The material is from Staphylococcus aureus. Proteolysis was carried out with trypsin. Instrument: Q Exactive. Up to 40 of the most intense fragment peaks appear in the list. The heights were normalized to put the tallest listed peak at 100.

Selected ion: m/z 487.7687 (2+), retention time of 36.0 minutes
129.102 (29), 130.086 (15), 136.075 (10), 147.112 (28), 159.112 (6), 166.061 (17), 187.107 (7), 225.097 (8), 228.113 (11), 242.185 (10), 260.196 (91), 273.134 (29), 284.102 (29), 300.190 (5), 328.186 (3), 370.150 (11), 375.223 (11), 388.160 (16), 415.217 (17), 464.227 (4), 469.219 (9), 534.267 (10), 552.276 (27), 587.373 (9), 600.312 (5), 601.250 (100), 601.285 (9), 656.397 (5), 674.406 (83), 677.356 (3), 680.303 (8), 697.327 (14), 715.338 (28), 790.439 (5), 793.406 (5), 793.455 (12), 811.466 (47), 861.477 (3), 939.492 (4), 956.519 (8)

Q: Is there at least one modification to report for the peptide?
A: Negative.

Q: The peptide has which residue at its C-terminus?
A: Lysine [K].

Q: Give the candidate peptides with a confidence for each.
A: YHSVLDLK (confidence 0.99)

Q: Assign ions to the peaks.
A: y1-H2O = 129.102; y1-NH3 = 130.086; Imm-Y = 136.075; y1 = 147.112; int SV-CO = 159.112; int SV = 187.107; int HS = 225.097; y2-H2O = 242.185; y2 = 260.196; a2 = 273.134; int SVL = 300.190; int VLD = 328.186; b3-H2O = 370.150; y3 = 375.223; b3 = 388.160; int SVLD = 415.217; b4-H2O = 469.219; y5 = 587.373; b5 = 600.312; y6-H2O = 656.397; y6 = 674.406; b6-H2O = 697.327; b6 = 715.338; y7-H2O = 793.455; y7 = 811.466